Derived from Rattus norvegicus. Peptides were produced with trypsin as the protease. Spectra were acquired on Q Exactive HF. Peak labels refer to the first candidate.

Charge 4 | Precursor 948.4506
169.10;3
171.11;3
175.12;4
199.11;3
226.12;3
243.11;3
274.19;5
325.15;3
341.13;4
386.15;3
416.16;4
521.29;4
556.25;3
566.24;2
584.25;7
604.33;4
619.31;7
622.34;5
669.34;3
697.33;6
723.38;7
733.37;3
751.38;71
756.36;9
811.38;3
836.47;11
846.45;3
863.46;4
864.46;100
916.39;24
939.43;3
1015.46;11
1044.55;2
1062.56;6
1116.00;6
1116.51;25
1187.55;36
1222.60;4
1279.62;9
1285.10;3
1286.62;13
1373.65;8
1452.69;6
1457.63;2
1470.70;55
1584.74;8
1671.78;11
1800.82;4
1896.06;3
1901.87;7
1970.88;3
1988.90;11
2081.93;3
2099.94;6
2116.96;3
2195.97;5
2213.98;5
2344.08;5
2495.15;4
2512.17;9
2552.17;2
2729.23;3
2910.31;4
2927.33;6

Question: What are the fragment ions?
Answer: internal PA (169.10) | internal VA (171.11) | y1 (175.12) | internal PT (199.11) | internal GPA (226.12) | internal NQ (243.11) | y2 (274.19) | internal C[+57.0215]GPA (386.15) | internal PTC[+57.0215]G (416.16) | b2 (521.29) | internal PTC[+57.0215]GPA (584.25) | b3-H2O (604.33) | y5 (619.31) | b3 (622.34) | a4 (723.38) | b4-H2O (733.37) | b4 (751.38) | y6 (756.36) | a5 (836.47) | b5-H2O (846.45) | b5 (864.46) | y7 (916.39) | y8 (1015.46) | b7-H2O (1044.55) | b7 (1062.56) | y20^2 (1116.00) | y9 (1116.51) | y10 (1187.55) | b8 (1222.60) | b9 (1279.62) | y24^2 (1285.10) | y11 (1286.62) | y12 (1373.65) | y13-H2O (1452.69) | y13 (1470.70) | y14 (1584.74) | y15 (1671.78) | y16 (1800.82) | y17 (1901.87) | y18-H2O (1970.88) | y18 (1988.90) | y19-NH3 (2099.94) | y19 (2116.96) | y20-NH3 (2213.98) | y21 (2344.08) | y23-NH3 (2495.15) | y23 (2512.17) | y24-NH3 (2552.17) | y25 (2729.23) | y27-NH3 (2910.31) | y27 (2927.33)

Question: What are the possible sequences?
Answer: [+304.2071]-SETEIPTC[+57.0215]GPALNQSTESNPSVATVC[+57.0215]HSEEVR 0.99

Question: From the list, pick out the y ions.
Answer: y1, y2, y5, y6, y7, y8, y9, y10, y11, y12, y13, y14, y15, y16, y17, y18, y19, y20, y21, y23, y24, y25 and y27.